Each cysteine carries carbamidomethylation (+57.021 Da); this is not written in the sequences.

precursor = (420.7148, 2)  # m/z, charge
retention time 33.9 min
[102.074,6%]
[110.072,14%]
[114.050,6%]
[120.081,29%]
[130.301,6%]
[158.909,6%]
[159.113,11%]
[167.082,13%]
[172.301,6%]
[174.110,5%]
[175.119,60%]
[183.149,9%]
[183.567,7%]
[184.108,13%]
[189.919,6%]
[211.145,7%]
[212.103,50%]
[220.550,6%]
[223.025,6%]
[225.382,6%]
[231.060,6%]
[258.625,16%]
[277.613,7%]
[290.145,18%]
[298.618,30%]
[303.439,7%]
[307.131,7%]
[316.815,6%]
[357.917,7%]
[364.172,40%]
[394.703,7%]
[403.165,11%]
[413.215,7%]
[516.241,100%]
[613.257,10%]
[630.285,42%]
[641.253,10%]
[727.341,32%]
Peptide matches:
1. LPNPEDR (98%)
Mods: none
Molecular formula: C35H57N11O13
Mass error: +1.6 ppm
Share of listed intensity explained: 64%
Bonds covered: 5 of 6
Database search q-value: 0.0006
Termini: one end was not made by the enzyme
Order taken from the database: P4-E5
What each peak is: y1 at 175.119; a2 at 183.149; int. PN-CO at 184.108; b2 at 211.145; int. PN at 212.103; y4++ at 258.625; y2 at 290.145; y5-NH3++ at 307.131; y6++ at 364.172; y4 at 516.241; y5-NH3 at 613.257; y5 at 630.285; y6 at 727.341

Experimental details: Species in the dataset: Homo sapiens and Mycobacterium tuberculosis H37Rv. Sample conditions: material: exhaled breath condensate; extract: total protein, trypsin digest. Digestion of the proteins employed trypsin. The data come from Q Exactive HF-X.